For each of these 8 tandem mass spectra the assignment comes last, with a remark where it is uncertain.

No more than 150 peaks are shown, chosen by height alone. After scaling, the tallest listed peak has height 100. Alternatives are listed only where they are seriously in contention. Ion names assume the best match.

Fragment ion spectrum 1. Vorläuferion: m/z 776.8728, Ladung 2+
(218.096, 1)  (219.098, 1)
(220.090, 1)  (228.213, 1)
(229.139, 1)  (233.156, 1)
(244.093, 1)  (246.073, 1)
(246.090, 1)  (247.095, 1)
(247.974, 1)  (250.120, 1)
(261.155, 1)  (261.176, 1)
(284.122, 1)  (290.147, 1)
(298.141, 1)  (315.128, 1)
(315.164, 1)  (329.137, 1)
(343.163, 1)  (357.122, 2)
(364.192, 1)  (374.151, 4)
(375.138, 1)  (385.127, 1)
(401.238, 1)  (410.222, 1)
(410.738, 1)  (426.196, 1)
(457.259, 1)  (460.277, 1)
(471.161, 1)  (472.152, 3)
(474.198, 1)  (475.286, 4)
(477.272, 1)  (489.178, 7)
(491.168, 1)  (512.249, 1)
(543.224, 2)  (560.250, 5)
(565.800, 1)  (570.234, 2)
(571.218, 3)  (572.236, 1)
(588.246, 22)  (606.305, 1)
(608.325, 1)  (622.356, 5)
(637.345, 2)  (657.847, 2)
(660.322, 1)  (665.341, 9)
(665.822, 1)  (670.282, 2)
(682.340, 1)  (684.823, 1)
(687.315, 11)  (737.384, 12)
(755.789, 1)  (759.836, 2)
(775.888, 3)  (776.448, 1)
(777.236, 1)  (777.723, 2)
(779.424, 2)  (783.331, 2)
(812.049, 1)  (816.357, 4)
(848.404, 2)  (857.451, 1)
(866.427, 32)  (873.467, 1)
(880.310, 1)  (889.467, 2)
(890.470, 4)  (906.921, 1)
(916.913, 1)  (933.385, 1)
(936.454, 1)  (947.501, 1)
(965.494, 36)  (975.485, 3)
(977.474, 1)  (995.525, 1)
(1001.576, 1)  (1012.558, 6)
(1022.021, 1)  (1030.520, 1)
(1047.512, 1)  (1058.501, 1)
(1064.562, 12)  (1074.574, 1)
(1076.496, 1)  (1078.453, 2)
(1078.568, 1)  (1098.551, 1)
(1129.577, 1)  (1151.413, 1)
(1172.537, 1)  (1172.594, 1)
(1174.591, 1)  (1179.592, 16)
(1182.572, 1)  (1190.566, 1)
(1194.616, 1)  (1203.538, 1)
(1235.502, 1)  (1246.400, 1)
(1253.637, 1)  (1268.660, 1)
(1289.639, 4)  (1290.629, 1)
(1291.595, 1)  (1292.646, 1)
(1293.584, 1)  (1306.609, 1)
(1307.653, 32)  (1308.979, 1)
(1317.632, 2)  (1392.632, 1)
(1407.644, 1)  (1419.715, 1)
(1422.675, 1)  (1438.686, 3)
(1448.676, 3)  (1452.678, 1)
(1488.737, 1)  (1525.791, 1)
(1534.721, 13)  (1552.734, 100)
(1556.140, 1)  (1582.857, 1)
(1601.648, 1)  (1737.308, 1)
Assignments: 218.10 = a2, 244.09 = QD internal, 246.09 = b2, 247.10 = b2 isotope, 261.16 = y2, 343.16 = QDV internal, 357.12 = b3-NH3, 374.15 = b3, 471.16 = b4-H2O, 472.15 = b4-NH3, 475.29 = y3, 489.18 = b4, 560.25 = a5, 570.23 = b5-H2O, 571.22 = b5-NH3, 588.25 = b5, 622.36 = y4, 670.28 = b6-NH3, 687.32 = b6, 737.38 = y5, 816.36 = b7, 866.43 = y6, 965.49 = y7, 1064.56 = y8, 1078.45 = b9, 1179.59 = y9, 1289.64 = y10-H2O, 1307.65 = y10, 1438.69 = y11, 1552.73 = precursor
Peptide call: NMQDVVEDFK(+86.04)NK - 0.90
Elemental formula: C66H105N17O24S
Precursor mass error: +4.6 ppm
Protein match: Keratin, type II cytoskeletal 7 (Krt7, Q9DCV7)

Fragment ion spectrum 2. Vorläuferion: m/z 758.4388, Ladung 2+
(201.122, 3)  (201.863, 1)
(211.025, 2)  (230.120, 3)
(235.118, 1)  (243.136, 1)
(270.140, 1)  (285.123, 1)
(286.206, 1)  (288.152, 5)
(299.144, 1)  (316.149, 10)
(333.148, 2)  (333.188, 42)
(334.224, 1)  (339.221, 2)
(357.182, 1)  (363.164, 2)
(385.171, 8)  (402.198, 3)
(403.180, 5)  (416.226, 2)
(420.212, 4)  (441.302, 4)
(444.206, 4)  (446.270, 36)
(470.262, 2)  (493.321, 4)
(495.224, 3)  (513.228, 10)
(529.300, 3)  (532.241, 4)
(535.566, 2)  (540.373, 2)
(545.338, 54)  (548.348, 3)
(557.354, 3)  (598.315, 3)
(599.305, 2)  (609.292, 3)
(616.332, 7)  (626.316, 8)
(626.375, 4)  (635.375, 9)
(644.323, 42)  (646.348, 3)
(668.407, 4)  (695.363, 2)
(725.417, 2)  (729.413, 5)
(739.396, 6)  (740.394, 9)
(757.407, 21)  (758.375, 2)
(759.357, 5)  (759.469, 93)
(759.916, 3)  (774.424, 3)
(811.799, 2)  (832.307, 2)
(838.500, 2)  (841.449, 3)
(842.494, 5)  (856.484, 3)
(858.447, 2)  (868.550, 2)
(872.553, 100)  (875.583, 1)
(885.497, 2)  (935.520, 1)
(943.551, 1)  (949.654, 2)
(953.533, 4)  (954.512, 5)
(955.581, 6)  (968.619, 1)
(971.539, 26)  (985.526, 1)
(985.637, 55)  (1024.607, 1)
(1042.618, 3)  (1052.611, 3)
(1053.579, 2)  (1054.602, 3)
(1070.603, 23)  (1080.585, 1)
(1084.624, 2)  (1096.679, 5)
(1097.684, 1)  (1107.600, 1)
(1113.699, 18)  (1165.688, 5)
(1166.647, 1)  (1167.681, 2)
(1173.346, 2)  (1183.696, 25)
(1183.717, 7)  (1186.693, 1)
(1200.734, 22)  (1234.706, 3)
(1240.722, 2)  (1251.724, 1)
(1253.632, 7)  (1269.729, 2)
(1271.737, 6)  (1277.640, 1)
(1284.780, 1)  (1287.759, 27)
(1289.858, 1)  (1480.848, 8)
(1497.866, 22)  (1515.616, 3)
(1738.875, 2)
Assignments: 201.12 = a2, 288.15 = a3, 316.15 = b3, 333.19 = y3, 385.17 = b4-H2O, 403.18 = b4, 446.27 = y4, 493.32 = y8++, 513.23 = b5-H2O, 540.37 = LLK(+86.04)V internal, 545.34 = y5, 548.35 = y9-H2O++, 557.35 = y9++, 616.33 = a6, 626.32 = b6-H2O, 635.38 = y11-H2O++, 644.32 = b6, 739.40 = b7-H2O, 872.55 = y7, 953.53 = b8-H2O, 954.51 = b8-NH3, 968.62 = y8-NH3, 971.54 = b8, 985.64 = y8, 1053.58 = b9-NH3, 1070.60 = b9, 1096.68 = y9-NH3, 1097.68 = y9-NH3 isotope, 1113.70 = y9, 1165.69 = b10-H2O, 1166.65 = b10-NH3, 1183.70 = b10, 1200.73 = y10, 1240.72 = b11, 1287.76 = y11
Peptide call: DLSSQLLK(+86.04)VLGTR - 0.90
Elemental formula: C66H118N18O22
Precursor mass error: -2.5 ppm
Protein match: Cytoplasmic dynein 1 heavy chain 1 (Dync1h1, Q9JHU4)

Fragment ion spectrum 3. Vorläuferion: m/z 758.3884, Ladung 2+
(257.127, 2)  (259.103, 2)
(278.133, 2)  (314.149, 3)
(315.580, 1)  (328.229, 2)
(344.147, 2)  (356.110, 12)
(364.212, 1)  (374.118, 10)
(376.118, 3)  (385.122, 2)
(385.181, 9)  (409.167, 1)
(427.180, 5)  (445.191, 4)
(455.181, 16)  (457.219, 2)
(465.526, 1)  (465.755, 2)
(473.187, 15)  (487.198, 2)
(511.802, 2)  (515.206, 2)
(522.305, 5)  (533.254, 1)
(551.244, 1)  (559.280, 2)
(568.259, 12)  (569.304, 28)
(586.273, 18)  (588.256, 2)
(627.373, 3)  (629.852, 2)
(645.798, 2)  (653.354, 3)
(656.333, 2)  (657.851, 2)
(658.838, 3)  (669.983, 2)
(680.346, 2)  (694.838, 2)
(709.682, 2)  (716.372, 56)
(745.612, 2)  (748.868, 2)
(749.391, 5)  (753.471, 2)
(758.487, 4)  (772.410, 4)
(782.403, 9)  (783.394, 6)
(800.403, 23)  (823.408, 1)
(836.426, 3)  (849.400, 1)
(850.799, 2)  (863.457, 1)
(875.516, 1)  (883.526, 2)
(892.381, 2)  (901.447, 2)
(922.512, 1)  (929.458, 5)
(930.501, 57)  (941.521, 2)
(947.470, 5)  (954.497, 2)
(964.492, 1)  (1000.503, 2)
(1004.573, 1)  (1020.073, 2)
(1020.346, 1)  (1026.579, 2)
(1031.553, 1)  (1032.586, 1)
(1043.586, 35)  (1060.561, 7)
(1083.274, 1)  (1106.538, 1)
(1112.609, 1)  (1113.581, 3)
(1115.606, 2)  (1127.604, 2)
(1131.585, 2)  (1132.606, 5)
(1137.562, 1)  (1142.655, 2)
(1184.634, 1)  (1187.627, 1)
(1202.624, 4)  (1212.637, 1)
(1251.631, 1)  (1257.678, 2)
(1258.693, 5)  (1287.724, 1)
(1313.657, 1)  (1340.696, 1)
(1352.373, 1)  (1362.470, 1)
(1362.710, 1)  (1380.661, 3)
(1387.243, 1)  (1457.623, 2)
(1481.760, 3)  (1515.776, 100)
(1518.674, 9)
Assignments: 257.13 = y2, 314.15 = y3, 344.15 = EDV internal, 356.11 = b3-H2O, 374.12 = b3, 385.18 = y4, 445.19 = a4, 455.18 = b4-H2O, 465.76 = y8++, 473.19 = b4, 522.31 = y9++, 568.26 = b5-H2O, 569.30 = y6, 586.27 = b5, 716.37 = y7, 749.39 = precursor-H2O++, 772.41 = a6, 800.40 = b6, 929.46 = b7-H2O, 930.50 = y8, 947.47 = b7, 1043.59 = y9, 1060.56 = b8, 1113.58 = b9-H2O, 1131.59 = b9, 1142.66 = y10, 1202.62 = b10, 1257.68 = y11, 1515.78 = precursor
Peptide call: EEDVLK(+86.04)FLAAGTH - 0.90
Elemental formula: C68H106N16O23
Precursor mass error: +0.4 ppm
Protein match: Small ribosomal subunit protein uS2 (Rpsa, P14206)

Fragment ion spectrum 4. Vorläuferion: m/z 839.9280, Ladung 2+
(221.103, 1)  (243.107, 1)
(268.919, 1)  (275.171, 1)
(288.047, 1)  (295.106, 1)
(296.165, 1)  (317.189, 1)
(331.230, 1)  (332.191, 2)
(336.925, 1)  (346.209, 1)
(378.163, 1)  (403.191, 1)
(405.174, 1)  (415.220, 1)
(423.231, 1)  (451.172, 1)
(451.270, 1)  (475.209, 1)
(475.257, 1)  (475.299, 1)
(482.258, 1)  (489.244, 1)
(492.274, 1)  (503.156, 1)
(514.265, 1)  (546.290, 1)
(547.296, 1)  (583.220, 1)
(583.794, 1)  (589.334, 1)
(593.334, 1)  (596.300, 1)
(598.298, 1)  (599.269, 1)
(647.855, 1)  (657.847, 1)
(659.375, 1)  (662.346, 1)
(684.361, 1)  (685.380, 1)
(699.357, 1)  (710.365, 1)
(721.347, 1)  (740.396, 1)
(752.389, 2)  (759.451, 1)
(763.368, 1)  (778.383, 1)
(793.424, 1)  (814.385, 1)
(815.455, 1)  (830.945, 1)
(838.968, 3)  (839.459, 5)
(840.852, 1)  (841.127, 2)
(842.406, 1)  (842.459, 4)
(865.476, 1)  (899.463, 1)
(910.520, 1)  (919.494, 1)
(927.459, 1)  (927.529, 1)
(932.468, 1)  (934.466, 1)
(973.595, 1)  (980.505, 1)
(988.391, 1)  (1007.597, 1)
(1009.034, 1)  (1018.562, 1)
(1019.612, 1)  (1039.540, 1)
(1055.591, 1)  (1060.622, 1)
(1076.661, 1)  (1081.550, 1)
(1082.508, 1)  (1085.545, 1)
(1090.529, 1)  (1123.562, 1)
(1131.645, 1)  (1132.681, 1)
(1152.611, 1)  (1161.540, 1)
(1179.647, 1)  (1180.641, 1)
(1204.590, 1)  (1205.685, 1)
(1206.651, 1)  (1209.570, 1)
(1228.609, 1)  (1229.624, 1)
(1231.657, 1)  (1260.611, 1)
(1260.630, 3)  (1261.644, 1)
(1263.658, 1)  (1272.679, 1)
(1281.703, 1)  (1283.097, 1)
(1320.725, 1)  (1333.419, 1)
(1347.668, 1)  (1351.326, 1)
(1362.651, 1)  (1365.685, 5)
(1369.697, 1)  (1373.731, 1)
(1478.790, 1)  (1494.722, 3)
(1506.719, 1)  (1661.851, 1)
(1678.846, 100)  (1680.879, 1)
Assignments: 296.17 = b3-H2O, 589.33 = y4, 598.30 = b5, 699.36 = b6, 752.39 = y5, 814.39 = b7, 865.48 = y6, 899.46 = a8, 927.46 = b8, 980.51 = y7, 1081.55 = y8, 1090.53 = b9, 1228.61 = y9, 1347.67 = y10-H2O, 1365.69 = y10, 1494.72 = y11, 1678.85 = precursor
Peptide call: ALEHFTDLYDIK(+58.01)R - 0.35

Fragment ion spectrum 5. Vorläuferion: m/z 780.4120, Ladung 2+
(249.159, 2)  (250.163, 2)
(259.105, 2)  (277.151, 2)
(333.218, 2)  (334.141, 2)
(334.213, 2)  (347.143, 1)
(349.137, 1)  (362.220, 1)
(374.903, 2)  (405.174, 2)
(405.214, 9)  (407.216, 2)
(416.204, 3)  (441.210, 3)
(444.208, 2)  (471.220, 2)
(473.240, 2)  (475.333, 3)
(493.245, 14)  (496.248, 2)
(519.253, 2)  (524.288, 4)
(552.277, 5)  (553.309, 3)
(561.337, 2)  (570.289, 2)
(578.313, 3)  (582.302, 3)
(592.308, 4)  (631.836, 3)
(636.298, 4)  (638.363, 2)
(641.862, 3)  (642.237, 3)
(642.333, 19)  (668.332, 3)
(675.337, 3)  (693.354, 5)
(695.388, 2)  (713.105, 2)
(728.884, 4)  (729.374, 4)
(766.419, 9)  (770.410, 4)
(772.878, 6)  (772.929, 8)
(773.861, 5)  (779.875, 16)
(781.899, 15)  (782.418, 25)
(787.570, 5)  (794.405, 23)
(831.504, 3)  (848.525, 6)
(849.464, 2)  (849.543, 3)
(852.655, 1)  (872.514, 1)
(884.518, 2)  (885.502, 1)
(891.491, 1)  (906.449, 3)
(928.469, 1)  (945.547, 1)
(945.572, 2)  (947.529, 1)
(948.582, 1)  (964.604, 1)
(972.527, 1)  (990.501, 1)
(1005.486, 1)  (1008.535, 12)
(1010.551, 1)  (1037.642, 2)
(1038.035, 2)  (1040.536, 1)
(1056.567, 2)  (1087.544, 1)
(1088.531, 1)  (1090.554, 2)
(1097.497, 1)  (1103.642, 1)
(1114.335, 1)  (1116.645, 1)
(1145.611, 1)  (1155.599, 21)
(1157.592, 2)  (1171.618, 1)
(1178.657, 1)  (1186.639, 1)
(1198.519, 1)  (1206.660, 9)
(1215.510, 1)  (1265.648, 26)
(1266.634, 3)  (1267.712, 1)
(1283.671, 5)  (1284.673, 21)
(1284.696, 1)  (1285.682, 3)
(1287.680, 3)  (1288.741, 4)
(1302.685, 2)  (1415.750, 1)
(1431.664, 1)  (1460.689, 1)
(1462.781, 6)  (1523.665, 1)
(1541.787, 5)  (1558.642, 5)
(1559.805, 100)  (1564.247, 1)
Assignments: 249.16 = a2, 277.15 = b2, 333.22 = y3, 405.21 = b3, 493.25 = y4, 524.29 = a4, 552.28 = b4, 578.31 = y9++, 592.31 = y5, 642.33 = y10++, 675.34 = y6-H2O, 693.35 = y6, 766.42 = b5, 794.41 = y7, 849.46 = b6-H2O, 1008.54 = y8, 1155.60 = y9, 1265.65 = y10-H2O, 1266.63 = y10-NH3, 1283.67 = y10, 1559.81 = precursor
Peptide call: YIQFK(+86.04)TTVC(+57.02)SVK - 0.90
Elemental formula: C71H114N16O21S
Precursor mass error: +1.9 ppm
Protein match: Flavin-containing monooxygenase 5 (Fmo5, P97872)

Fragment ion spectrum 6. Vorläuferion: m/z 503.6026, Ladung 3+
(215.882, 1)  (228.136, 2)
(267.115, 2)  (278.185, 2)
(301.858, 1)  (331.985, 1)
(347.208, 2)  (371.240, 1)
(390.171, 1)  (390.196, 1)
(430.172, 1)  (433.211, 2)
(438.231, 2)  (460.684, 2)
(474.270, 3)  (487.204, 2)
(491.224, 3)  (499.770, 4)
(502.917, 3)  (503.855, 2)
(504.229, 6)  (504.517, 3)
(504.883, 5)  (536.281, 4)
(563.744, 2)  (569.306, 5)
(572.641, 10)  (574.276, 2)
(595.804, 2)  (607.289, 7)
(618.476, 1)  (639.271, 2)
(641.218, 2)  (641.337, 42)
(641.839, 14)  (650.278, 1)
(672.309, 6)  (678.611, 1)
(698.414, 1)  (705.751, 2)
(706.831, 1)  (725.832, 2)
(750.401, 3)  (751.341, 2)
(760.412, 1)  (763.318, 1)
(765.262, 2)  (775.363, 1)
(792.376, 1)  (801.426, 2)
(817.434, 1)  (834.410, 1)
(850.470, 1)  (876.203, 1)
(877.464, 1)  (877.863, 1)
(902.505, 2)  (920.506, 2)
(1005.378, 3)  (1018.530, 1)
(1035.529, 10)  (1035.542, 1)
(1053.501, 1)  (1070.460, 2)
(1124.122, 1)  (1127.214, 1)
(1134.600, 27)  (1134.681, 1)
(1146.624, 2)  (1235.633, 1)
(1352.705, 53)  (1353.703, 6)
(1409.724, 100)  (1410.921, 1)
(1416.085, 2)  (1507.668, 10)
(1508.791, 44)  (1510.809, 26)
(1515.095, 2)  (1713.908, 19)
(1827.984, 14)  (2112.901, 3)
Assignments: 228.14 = b3, 474.27 = b5, 641.34 = y10++, 641.84 = y10++ isotope, 750.40 = y5, 920.51 = y7, 1035.53 = y8, 1134.60 = y9, 1352.71 = y11, 1353.70 = y11 isotope, 1409.72 = y12, 1508.79 = precursor
Peptide call: VGAFVDAVHK(+86.04)HSR - 0.80

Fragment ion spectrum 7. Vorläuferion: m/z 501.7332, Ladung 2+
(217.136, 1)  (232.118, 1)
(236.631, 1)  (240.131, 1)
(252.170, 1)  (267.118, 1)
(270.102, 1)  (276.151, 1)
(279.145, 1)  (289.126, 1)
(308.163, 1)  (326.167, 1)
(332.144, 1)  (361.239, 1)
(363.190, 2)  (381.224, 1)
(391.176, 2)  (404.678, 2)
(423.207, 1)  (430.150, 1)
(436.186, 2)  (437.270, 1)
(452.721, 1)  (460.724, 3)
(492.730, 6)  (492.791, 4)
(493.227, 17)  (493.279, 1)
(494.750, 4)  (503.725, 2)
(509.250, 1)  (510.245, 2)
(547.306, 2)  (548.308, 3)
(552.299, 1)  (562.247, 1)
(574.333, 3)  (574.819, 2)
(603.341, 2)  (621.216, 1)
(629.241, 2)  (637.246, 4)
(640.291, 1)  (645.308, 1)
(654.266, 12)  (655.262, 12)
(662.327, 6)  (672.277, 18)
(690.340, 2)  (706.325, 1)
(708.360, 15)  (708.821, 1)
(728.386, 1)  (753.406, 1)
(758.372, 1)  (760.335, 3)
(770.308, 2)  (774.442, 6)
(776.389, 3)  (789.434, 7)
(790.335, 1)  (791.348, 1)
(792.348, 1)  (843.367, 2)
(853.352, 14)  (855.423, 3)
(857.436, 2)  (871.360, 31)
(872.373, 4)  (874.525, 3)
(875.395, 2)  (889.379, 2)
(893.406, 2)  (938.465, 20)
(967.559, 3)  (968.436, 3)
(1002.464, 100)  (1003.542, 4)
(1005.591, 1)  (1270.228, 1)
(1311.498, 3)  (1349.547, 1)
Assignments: 267.12 = a2, 363.19 = y3, 492.73 = precursor-H2O++, 493.23 = precursor-NH3++, 509.25 = b3, 640.29 = b4, 690.34 = y5-H2O, 708.36 = y5, 855.42 = y6, 1002.46 = precursor
Peptide call: M(+15.99)FK(+86.04)MSEK - 0.35

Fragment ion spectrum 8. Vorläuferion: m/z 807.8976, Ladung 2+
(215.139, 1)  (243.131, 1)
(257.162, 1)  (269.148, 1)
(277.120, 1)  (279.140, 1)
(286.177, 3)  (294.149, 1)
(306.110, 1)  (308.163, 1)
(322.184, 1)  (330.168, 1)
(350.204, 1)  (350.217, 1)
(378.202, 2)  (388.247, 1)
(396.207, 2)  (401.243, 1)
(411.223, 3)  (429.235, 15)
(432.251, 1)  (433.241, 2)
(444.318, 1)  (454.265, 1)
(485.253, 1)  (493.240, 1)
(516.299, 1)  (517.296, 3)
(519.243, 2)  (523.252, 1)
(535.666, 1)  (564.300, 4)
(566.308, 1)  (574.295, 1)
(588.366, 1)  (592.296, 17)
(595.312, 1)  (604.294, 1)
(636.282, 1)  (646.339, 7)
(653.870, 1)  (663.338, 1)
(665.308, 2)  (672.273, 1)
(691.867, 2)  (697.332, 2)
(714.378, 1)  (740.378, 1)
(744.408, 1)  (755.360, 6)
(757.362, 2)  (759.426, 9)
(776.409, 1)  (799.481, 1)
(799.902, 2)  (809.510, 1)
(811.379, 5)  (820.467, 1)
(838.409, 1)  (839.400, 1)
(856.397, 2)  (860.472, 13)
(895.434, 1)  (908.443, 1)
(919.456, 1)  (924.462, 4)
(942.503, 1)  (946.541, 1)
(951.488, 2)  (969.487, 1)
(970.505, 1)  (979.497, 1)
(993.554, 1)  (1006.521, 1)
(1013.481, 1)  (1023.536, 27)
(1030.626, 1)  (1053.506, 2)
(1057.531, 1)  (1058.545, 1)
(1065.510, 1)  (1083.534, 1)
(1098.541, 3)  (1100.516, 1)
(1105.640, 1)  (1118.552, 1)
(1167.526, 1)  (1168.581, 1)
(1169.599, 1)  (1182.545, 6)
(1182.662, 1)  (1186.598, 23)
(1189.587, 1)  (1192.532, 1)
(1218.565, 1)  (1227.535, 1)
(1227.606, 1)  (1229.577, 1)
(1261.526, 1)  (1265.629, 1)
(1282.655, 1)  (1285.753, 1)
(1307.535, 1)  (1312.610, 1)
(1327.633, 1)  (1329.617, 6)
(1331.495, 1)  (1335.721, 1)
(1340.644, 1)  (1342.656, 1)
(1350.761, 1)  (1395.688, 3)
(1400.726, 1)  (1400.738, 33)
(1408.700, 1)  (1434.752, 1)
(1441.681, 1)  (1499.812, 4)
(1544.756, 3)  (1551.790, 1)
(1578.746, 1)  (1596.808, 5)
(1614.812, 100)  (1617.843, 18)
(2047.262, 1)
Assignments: 269.15 = b2-NH3, 286.18 = b2, 322.18 = y2, 433.24 = b3, 665.31 = y10++, 697.33 = y5, 811.38 = y6, 924.46 = y7, 1053.51 = y8, 1065.51 = b8, 1118.55 = y9-CH4SO, 1182.55 = y9, 1312.61 = y10-NH3, 1329.62 = y10
Peptide call: AK(+86.04)FEELNM(+15.99)DLFR - 0.40

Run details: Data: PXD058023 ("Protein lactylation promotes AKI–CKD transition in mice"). The sample under study is from Mus musculus. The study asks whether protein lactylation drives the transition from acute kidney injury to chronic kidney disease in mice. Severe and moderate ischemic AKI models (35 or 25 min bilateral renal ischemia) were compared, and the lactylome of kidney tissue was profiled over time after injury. Protease for the digest: trypsin. Measured on timsTOF Pro. Note that fragments of known charge are reported as if singly charged.